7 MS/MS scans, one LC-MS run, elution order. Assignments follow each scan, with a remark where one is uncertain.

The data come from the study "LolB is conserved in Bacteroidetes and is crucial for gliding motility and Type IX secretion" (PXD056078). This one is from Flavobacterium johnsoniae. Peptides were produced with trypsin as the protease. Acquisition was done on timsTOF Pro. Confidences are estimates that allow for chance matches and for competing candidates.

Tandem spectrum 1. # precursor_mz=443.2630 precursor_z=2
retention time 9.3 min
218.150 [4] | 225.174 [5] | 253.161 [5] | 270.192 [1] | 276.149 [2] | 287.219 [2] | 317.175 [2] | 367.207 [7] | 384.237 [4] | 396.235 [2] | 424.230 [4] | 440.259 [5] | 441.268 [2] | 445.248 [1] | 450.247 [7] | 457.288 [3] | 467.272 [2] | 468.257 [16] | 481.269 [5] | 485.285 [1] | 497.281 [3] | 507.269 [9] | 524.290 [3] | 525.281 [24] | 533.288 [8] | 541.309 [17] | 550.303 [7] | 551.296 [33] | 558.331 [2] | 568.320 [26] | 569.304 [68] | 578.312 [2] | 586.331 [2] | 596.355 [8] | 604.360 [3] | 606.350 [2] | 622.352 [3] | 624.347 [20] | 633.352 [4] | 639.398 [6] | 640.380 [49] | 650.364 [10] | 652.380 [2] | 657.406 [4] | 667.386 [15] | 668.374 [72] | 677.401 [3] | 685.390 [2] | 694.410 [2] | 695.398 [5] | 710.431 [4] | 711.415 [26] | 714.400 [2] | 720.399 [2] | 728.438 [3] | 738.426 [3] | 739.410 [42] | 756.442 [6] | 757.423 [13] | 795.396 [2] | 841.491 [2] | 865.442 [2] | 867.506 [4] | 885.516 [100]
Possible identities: unknown

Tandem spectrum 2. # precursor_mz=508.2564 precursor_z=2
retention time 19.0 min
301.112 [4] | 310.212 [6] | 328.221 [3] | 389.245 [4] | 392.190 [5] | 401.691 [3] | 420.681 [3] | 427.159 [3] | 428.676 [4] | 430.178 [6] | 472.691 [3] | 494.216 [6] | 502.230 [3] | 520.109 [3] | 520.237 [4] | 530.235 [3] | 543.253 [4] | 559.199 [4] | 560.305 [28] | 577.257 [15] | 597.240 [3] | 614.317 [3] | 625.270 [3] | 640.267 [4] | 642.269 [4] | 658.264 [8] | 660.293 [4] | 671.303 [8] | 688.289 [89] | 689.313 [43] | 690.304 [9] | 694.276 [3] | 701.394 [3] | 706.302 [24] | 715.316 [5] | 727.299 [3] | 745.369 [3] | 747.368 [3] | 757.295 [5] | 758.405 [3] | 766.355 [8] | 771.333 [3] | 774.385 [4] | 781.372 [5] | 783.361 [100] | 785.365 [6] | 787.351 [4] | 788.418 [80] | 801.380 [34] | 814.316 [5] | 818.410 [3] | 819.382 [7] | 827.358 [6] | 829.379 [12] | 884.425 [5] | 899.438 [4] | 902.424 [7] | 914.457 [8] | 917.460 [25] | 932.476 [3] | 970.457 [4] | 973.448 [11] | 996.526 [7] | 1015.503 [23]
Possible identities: none found

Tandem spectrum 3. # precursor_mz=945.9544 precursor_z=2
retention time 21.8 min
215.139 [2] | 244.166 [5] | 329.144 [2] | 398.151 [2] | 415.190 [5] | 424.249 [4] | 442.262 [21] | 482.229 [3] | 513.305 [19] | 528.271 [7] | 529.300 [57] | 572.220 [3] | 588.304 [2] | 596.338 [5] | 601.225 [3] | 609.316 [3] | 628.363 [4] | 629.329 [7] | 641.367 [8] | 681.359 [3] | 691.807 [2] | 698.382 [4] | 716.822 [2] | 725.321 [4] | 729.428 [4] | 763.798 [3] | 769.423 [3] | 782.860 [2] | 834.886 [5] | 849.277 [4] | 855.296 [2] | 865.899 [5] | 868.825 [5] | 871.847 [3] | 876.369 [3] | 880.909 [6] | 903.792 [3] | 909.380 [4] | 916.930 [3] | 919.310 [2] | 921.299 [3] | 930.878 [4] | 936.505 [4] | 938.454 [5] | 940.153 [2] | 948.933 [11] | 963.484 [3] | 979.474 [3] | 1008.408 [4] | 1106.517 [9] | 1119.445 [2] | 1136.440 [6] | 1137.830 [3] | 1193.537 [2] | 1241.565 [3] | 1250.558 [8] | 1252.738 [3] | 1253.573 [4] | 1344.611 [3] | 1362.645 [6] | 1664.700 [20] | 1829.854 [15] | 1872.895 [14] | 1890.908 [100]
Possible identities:
1. IITNAQGSC[Carbamidomethyl]GC[Carbamidomethyl]TVPTSPK (0.99)
Organism: Flavobacterium johnsoniae
Annotated peaks:
215.139 [2] "unassigned" | 244.166 [5] "y2" | 329.144 [2] "unassigned" | 398.151 [2] "unassigned" | 415.190 [5] "unassigned" | 424.249 [4] "b4-18" | 442.262 [21] "b4" | 482.229 [3] "unassigned" | 513.305 [19] "b5" | 528.271 [7] "unassigned" | 529.300 [57] "y5" | 572.220 [3] "unassigned" | 588.304 [2] "unassigned" | 596.338 [5] "unassigned" | 601.225 [3] "unassigned" | 609.316 [3] "unassigned" | 628.363 [4] "y6" | 629.329 [7] "unassigned" | 641.367 [8] "b6" | 681.359 [3] "b7-17" | 691.807 [2] "unassigned" | 698.382 [4] "b7" | 716.822 [2] "y14-17^2+" | 725.321 [4] "y14^2+" | 729.428 [4] "y7" | 763.798 [3] "unassigned" | 769.423 [3] "unassigned" | 782.860 [2] "unassigned" | 834.886 [5] "unassigned" | 849.277 [4] "unassigned" | 855.296 [2] "unassigned" | 865.899 [5] "unassigned" | 868.825 [5] "unassigned" | 871.847 [3] "unassigned" | 876.369 [3] "unassigned" | 880.909 [6] "y17-17^2+" | 903.792 [3] "unassigned" | 909.380 [4] "unassigned" | 916.930 [3] "unassigned" | 919.310 [2] "unassigned" | 921.299 [3] "unassigned" | 930.878 [4] "unassigned" | 936.505 [4] "unassigned" | 938.454 [5] "unassigned" | 940.153 [2] "unassigned" | 948.933 [11] "unassigned" | 963.484 [3] "unassigned" | 979.474 [3] "unassigned" | 1008.408 [4] "unassigned" | 1106.517 [9] "y10" | 1119.445 [2] "unassigned" | 1136.440 [6] "unassigned" | 1137.830 [3] "unassigned" | 1193.537 [2] "y11" | 1241.565 [3] "unassigned" | 1250.558 [8] "y12" | 1252.738 [3] "unassigned" | 1253.573 [4] "unassigned" | 1344.611 [3] "b13-18" | 1362.645 [6] "unassigned" | 1664.700 [20] "unassigned" | 1829.854 [15] "unassigned" | 1872.895 [14] "unassigned" | 1890.908 [100] "precursor"

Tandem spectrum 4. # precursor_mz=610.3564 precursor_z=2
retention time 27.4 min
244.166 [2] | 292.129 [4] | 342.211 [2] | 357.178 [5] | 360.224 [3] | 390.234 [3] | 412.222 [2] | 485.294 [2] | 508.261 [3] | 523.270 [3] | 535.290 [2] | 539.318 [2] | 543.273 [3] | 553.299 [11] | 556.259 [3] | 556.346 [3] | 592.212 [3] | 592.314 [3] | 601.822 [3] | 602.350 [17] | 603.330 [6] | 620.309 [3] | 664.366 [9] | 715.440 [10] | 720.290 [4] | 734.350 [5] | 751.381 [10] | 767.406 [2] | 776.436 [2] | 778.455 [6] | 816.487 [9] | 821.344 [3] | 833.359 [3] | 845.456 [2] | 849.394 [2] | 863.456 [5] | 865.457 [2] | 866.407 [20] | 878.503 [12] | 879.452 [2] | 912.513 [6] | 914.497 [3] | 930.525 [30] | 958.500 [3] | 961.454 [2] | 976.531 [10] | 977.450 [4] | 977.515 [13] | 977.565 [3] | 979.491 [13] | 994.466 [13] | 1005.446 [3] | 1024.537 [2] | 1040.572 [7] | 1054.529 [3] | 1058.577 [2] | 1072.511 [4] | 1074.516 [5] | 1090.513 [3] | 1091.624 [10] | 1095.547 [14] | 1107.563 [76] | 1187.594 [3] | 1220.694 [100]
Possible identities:
1. KNVTLGYSLPK (0.85)
2. other (0.15)
Annotated peaks:
244.166 [2] "y2" | 292.129 [4] "unassigned" | 342.211 [2] "b3" | 357.178 [5] "unassigned" | 360.224 [3] "unassigned" | 390.234 [3] "unassigned" | 412.222 [2] "unassigned" | 485.294 [2] "unassigned" | 508.261 [3] "unassigned" | 523.270 [3] "unassigned" | 535.290 [2] "unassigned" | 539.318 [2] "b5-17" | 543.273 [3] "unassigned" | 553.299 [11] "unassigned" | 556.259 [3] "unassigned" | 556.346 [3] "b5" | 592.212 [3] "unassigned" | 592.314 [3] "unassigned" | 601.822 [3] "unassigned" | 602.350 [17] "unassigned" | 603.330 [6] "unassigned" | 620.309 [3] "unassigned" | 664.366 [9] "y6" | 715.440 [10] "unassigned" | 720.290 [4] "unassigned" | 734.350 [5] "unassigned" | 751.381 [10] "unassigned" | 767.406 [2] "unassigned" | 776.436 [2] "b7" | 778.455 [6] "unassigned" | 816.487 [9] "unassigned" | 821.344 [3] "unassigned" | 833.359 [3] "unassigned" | 845.456 [2] "b8-18" | 849.394 [2] "unassigned" | 863.456 [5] "b8" | 865.457 [2] "unassigned" | 866.407 [20] "unassigned" | 878.503 [12] "y8" | 879.452 [2] "unassigned" | 912.513 [6] "unassigned" | 914.497 [3] "unassigned" | 930.525 [30] "unassigned" | 958.500 [3] "unassigned" | 961.454 [2] "unassigned" | 976.531 [10] "b9" | 977.450 [4] "unassigned" | 977.515 [13] "unassigned" | 977.565 [3] "y9" | 979.491 [13] "unassigned" | 994.466 [13] "unassigned" | 1005.446 [3] "unassigned" | 1024.537 [2] "unassigned" | 1040.572 [7] "unassigned" | 1054.529 [3] "unassigned" | 1058.577 [2] "unassigned" | 1072.511 [4] "unassigned" | 1074.516 [5] "unassigned" | 1090.513 [3] "unassigned" | 1091.624 [10] "y10" | 1095.547 [14] "unassigned" | 1107.563 [76] "unassigned" | 1187.594 [3] "unassigned" | 1220.694 [100] "unassigned"

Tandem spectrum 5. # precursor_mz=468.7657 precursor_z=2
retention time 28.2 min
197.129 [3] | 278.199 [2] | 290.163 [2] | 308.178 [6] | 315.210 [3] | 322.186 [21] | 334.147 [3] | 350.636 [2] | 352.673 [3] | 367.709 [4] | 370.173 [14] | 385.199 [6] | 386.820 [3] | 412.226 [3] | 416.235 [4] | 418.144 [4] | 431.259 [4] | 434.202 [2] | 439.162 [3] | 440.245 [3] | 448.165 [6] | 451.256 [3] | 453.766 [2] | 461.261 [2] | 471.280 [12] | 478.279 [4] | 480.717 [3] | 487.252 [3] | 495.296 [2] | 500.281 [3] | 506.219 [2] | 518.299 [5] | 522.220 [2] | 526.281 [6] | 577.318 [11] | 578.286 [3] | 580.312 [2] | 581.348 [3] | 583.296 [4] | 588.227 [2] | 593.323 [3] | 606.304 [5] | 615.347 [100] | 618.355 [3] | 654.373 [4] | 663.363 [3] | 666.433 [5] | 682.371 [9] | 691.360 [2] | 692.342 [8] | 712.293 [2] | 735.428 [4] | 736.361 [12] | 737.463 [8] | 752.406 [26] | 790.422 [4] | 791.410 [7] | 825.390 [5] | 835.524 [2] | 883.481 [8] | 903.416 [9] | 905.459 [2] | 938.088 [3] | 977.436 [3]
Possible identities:
1. IAHPSANVK (0.99)
Annotated peaks:
197.129 [3] "unassigned" | 278.199 [2] "unassigned" | 290.163 [2] "unassigned" | 308.178 [6] "y6^2+" | 315.210 [3] "unassigned" | 322.186 [21] "b3" | 334.147 [3] "unassigned" | 350.636 [2] "unassigned" | 352.673 [3] "unassigned" | 367.709 [4] "unassigned" | 370.173 [14] "int(PSAN)" | 385.199 [6] "unassigned" | 386.820 [3] "unassigned" | 412.226 [3] "y8^2+" | 416.235 [4] "unassigned" | 418.144 [4] "unassigned" | 431.259 [4] "y4" | 434.202 [2] "unassigned" | 439.162 [3] "unassigned" | 440.245 [3] "unassigned" | 448.165 [6] "unassigned" | 451.256 [3] "unassigned" | 453.766 [2] "unassigned" | 461.261 [2] "unassigned" | 471.280 [12] "unassigned" | 478.279 [4] "unassigned" | 480.717 [3] "unassigned" | 487.252 [3] "unassigned" | 495.296 [2] "unassigned" | 500.281 [3] "y5-18" | 506.219 [2] "unassigned" | 518.299 [5] "y5" | 522.220 [2] "unassigned" | 526.281 [6] "unassigned" | 577.318 [11] "b6" | 578.286 [3] "unassigned" | 580.312 [2] "unassigned" | 581.348 [3] "unassigned" | 583.296 [4] "unassigned" | 588.227 [2] "unassigned" | 593.323 [3] "unassigned" | 606.304 [5] "unassigned" | 615.347 [100] "y6" | 618.355 [3] "unassigned" | 654.373 [4] "unassigned" | 663.363 [3] "a7" | 666.433 [5] "unassigned" | 682.371 [9] "unassigned" | 691.360 [2] "b7" | 692.342 [8] "unassigned" | 712.293 [2] "unassigned" | 735.428 [4] "unassigned" | 736.361 [12] "unassigned" | 737.463 [8] "unassigned" | 752.406 [26] "y7" | 790.422 [4] "b8" | 791.410 [7] "unassigned" | 825.390 [5] "unassigned" | 835.524 [2] "unassigned" | 883.481 [8] "unassigned" | 903.416 [9] "unassigned" | 905.459 [2] "unassigned" | 938.088 [3] "unassigned" | 977.436 [3] "unassigned"

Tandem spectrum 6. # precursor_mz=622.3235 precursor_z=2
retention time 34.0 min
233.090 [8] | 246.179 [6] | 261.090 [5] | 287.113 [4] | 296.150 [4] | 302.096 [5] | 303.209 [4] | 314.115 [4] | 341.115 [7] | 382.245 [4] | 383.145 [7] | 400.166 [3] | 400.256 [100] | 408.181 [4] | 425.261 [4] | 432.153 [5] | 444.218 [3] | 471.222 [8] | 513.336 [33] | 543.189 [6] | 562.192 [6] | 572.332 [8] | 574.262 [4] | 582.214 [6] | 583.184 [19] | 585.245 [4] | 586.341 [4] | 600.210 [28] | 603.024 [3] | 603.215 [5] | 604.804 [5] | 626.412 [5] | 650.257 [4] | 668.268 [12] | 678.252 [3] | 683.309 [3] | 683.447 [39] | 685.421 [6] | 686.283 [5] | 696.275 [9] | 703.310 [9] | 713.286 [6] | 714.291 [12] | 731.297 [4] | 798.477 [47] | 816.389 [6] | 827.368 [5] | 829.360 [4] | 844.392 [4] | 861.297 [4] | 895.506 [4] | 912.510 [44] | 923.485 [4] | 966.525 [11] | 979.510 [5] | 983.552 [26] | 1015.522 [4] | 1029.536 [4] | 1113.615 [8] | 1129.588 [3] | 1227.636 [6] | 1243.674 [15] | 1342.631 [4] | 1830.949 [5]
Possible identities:
1. EMANN[Deamidated]GLIPGVK (0.99)
Organism: Flavobacterium johnsoniae
Annotated peaks:
233.090 [8] "unassigned" | 246.179 [6] "y2" | 261.090 [5] "b2" | 287.113 [4] "unassigned" | 296.150 [4] "unassigned" | 302.096 [5] "unassigned" | 303.209 [4] "unassigned" | 314.115 [4] "b3-18" | 341.115 [7] "unassigned" | 382.245 [4] "y4-18" | 383.145 [7] "unassigned" | 400.166 [3] "unassigned" | 400.256 [100] "y4" | 408.181 [4] "unassigned" | 425.261 [4] "unassigned" | 432.153 [5] "int(MANN[Deamidated])" | 444.218 [3] "unassigned" | 471.222 [8] "unassigned" | 513.336 [33] "y5" | 543.189 [6] "b5-18" | 562.192 [6] "unassigned" | 572.332 [8] "unassigned" | 574.262 [4] "unassigned" | 582.214 [6] "unassigned" | 583.184 [19] "unassigned" | 585.245 [4] "unassigned" | 586.341 [4] "unassigned" | 600.210 [28] "b6-18" | 603.024 [3] "unassigned" | 603.215 [5] "unassigned" | 604.804 [5] "unassigned" | 626.412 [5] "y6" | 650.257 [4] "unassigned" | 668.268 [12] "unassigned" | 678.252 [3] "unassigned" | 683.309 [3] "unassigned" | 683.447 [39] "y7" | 685.421 [6] "unassigned" | 686.283 [5] "unassigned" | 696.275 [9] "unassigned" | 703.310 [9] "a7" | 713.286 [6] "b7-18" | 714.291 [12] "unassigned" | 731.297 [4] "b7" | 798.477 [47] "y8" | 816.389 [6] "a8" | 827.368 [5] "b8-17" | 829.360 [4] "unassigned" | 844.392 [4] "b8" | 861.297 [4] "unassigned" | 895.506 [4] "y9-17" | 912.510 [44] "y9" | 923.485 [4] "unassigned" | 966.525 [11] "y10-17" | 979.510 [5] "unassigned" | 983.552 [26] "y10" | 1015.522 [4] "unassigned" | 1029.536 [4] "unassigned" | 1113.615 [8] "unassigned" | 1129.588 [3] "unassigned" | 1227.636 [6] "unassigned" | 1243.674 [15] "unassigned" | 1342.631 [4] "unassigned" | 1830.949 [5] "unassigned"

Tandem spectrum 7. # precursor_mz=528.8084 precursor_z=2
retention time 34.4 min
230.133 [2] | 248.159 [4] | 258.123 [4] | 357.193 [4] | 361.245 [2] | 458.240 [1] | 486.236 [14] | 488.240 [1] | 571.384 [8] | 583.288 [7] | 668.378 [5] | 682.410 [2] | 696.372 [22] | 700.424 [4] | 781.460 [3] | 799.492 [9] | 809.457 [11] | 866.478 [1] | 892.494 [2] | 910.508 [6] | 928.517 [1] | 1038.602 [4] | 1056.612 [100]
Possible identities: no confident match